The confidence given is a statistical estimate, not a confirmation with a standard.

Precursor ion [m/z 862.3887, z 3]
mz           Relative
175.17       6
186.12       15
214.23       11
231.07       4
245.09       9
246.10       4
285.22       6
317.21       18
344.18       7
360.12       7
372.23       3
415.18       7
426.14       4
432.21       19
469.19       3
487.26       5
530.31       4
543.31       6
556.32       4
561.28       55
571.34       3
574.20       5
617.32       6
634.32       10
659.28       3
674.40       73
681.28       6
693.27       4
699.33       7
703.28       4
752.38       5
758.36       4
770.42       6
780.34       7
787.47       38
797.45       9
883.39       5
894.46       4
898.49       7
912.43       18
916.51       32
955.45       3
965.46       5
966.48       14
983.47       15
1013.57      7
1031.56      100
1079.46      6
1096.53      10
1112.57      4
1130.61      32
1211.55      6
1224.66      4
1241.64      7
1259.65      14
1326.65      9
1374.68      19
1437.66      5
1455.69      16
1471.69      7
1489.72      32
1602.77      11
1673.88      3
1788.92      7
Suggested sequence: NVASDFYDALDDEVDELLEDAAR, probability 0.99
Intensity explained: 88%
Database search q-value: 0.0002
Ion assignments: y1 = 175.17, y3 = 317.21, y4 = 432.21, y5 = 561.28, y6 = 674.40, y7 = 787.47, y8 = 916.51, y9 = 1031.56, y10 = 1130.61, y11 = 1259.65, y12 = 1374.68, y13 = 1489.72, y14 = 1602.77, y15 = 1673.88, y16 = 1788.92, b2 = 214.23, b3 = 285.22, b4 = 372.23, b5 = 487.26, b6 = 634.32, b7 = 797.45, b8 = 912.43, b9 = 983.47, b10 = 1096.53, b11 = 1211.55, b12 = 1326.65, b13 = 1455.69, y4-NH3 = 415.18, y5-H2O = 543.31, y7-NH3 = 770.42, y8-H2O = 898.49, y9-H2O = 1013.57, y10-H2O = 1112.57, y11-H2O = 1241.64, y13-H2O = 1471.69, b5-H2O = 469.19, b6-NH3 = 617.32, b7-NH3 = 780.34, b8-H2O = 894.46, b9-H2O = 965.46, b9-NH3 = 966.48, b10-NH3 = 1079.46, b13-H2O = 1437.66, a2 = 186.12, a9 = 955.45

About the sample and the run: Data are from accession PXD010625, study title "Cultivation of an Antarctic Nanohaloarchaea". Recorded for this sample: run type: fraction series; organism: Candidatus Nanohaloarchaeum antarcticus with Halorubrum lacusprofundi (enrichment co-culture); material: cells (whole cell protein extract); extract: SDS-PAGE gel slice, in-gel trypsin digest; fraction: gel slice below 52 kDa. The digesting enzyme was trypsin. Spectra from Orbitrap Fusion Lumos. Fragments were measured at unit resolution, so match them within 0.5 m/z.